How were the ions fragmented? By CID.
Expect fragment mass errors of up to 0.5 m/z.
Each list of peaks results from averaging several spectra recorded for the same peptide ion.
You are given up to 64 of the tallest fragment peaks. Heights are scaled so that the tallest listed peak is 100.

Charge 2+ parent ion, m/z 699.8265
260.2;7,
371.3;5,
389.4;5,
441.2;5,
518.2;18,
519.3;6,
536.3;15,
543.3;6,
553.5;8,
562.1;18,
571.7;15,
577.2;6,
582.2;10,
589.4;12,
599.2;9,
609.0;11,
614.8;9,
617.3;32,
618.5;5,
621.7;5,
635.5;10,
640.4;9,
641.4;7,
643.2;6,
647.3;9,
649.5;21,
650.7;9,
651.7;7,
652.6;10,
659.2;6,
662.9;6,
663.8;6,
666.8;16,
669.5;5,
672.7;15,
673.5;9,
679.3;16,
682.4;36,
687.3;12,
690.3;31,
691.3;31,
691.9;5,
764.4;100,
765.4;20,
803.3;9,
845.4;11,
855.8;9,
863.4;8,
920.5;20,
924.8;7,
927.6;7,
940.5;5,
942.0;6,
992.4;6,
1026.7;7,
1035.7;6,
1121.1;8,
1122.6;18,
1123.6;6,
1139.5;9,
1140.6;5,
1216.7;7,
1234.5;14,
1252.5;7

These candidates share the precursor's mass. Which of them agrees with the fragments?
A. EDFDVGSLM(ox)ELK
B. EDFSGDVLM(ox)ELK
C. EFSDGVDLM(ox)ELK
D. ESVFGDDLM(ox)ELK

Final answer: C, EFSDGVDLM(ox)ELK.

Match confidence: near certain, 99%
Fragment assignments:
- y2, 260.2
- y3-H2O, 371.3
- y3, 389.4
- b5-H2O, 518.2
- b5 or y4, 536.3
- y10^2, 562.1
- b6-H2O, 617.3
- y11^2 or b6, 635.5
- y5, 649.5
- y6, 764.4
- y6 iso1, 765.4
- b8-H2O, 845.4
- b8, 863.4
- y8, 920.5
- b9-H2O, 992.4
- y9, 1035.7
- y10, 1122.6
- y10 iso1, 1123.6
- b10, 1139.5
- b10 iso1, 1140.6
- b11-H2O, 1234.5
- b11, 1252.5